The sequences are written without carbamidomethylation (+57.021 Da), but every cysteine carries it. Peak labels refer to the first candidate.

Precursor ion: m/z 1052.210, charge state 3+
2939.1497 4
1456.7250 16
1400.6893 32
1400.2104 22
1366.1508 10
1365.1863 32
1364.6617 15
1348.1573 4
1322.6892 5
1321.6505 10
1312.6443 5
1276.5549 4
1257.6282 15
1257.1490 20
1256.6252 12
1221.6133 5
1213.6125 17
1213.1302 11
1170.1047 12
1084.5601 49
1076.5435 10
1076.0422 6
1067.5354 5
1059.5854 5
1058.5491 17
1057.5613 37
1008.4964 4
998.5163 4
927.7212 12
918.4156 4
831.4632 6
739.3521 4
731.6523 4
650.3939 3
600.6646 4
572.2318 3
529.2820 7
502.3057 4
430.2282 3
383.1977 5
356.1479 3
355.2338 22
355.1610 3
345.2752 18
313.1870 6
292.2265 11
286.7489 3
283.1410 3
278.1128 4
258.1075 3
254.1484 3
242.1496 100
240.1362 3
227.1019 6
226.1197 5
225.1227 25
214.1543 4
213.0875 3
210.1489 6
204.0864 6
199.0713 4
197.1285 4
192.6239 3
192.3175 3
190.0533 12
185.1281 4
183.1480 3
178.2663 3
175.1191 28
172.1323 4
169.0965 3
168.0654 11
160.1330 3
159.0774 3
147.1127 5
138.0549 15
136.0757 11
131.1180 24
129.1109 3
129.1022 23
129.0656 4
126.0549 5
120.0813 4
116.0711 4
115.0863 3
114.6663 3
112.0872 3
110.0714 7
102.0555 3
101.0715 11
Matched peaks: y(1) at 175.1191, y(4) at 502.3057, y(7) at 831.4632, y(9) at 1057.5613, y(9)++ at 529.2820, y(19)++ at 1084.5601, y(22)++ at 1213.1302, y(23)++ at 1256.6252, y(25)++ at 1364.6617, y(26)++ at 1400.2104, y(27)++ at 1456.7250, b(2) at 242.1496, b(3) at 355.2338, b(19)++ at 998.5163, y(19)-NH3++ at 1076.0422, y(24)-NH3++ at 1312.6443, b(2)-NH3 at 225.1227, a(2) at 214.1543, internal AS at 159.0774, internal IA at 185.1281, internal PE at 227.1019, internal EQ at 258.1075, internal QIA at 313.1870, internal PERPCV at 739.3521, imm. Q at 101.0715, imm. E at 102.0555, imm. R-NH3 at 112.0872, y(19)-NH3++ isotope at 1076.5435
Peptide call: IQIASESSGIPERPCVLTGTPESIEQAKR picked at isotope +1, 0.90
Chemical formula: C133H225N39O47S; Theoretical neutral mass: 3152.6136 Da; Share of listed intensity explained: 47%; Backbone bonds with an ion: 11 of 28; Source protein: Far upstream element-binding protein 3 (FUBP3, Q96I24); Protein positions: 111-139; Organism: Homo sapiens; Neutral mass: 3153.608 Da (M+1 peak); Residues whose order the peaks leave open: I1-Q2, S5-E6, S8-I10, P11-G19, P21-E22, S23-E25, Q26-K28

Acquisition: The sample material stems from Homo sapiens. Sample details: material: peripheral blood mononuclear cells; treatment: untreated control; extract: nuclear proteins; method: Q Exactive LC-MS/MS. Proteolysis: trypsin. For these spectra the fragmentation method was HCD.